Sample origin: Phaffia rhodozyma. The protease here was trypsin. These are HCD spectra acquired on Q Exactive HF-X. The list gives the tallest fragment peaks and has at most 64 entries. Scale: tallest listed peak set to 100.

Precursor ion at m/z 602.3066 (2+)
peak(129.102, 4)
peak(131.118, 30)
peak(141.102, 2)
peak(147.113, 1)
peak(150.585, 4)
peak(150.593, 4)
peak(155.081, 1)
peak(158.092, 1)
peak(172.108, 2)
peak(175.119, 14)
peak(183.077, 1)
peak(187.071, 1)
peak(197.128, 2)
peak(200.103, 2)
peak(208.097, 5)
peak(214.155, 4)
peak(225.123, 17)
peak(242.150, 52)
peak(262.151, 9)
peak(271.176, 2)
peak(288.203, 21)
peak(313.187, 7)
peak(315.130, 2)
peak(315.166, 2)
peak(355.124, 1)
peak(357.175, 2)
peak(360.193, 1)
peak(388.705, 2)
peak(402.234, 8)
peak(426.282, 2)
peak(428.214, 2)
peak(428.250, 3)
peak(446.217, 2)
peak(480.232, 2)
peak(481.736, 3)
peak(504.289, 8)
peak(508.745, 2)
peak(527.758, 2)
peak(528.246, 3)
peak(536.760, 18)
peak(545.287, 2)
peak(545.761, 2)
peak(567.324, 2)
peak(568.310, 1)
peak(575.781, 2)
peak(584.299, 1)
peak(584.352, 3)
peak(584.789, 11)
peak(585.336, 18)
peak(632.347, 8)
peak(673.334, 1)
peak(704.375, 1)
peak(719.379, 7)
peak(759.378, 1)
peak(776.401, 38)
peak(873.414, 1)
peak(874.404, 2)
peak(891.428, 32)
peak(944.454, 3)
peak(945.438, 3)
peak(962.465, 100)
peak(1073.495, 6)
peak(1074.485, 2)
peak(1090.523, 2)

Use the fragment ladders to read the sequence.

Precursor m/z 602.3066, charge 2+, neutral mass 1202.599 Da.

We read the y series from the C-terminus, starting from water plus a proton (19.018):
y1 175.119: +156.101 = R
y2 262.151: +87.032 = S
y 504.289: +242.138 = a gap that may be E + L/I, or K + N (this step gives no order)
y 632.347: +128.058 = Q
y 719.379: +87.032 = S
y 776.401: +57.022 = G
y 891.428: +115.027 = D
y 962.465: +71.037 = A
y 1090.523: +128.058 = Q
What remains between the final y ion and the whole peptide (MH+)? 113.08 = L/I

Series: b; read from: N-terminus; start: a proton (1.007):
b2 242.150: +241.143 = a gap that may be L/I + Q (this step gives no order)
b3 313.187: +71.037 = A
b4 428.214: +115.027 = D

So far the sequence reads LQADGSQ[242.138 Da]SR, with masses in place of the unread parts. L is written for L/I.

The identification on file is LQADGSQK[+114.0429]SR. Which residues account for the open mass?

242.138 = K[+114.0429] (calculated 242.138)
Peptide mass: 1202.600 Da (calculated).

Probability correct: 99%
Fragment annotation: 158.092 (y1-NH3), 172.108 (internal QA-CO), 175.119 (y1), 187.071 (internal AD), 200.103 (internal QA), 214.155 (a2), 225.123 (b2-NH3), 242.150 (b2), 262.151 (y2), 313.187 (b3), 315.130 (internal QAD), 360.193 (y5^2), 388.705 (y6^2), 428.214 (b4), 446.217 (y7^2), 481.736 (y8^2), 504.289 (y3), 536.760 (y9-H2O^2), 545.761 (y9^2), 632.347 (y4), 719.379 (y5), 759.378 (y6-NH3), 776.401 (y6), 873.414 (y7-H2O), 874.404 (y7-NH3), 891.428 (y7), 944.454 (y8-H2O), 945.438 (y8-NH3), 962.465 (y8), 1073.495 (y9-NH3), 1090.523 (y9)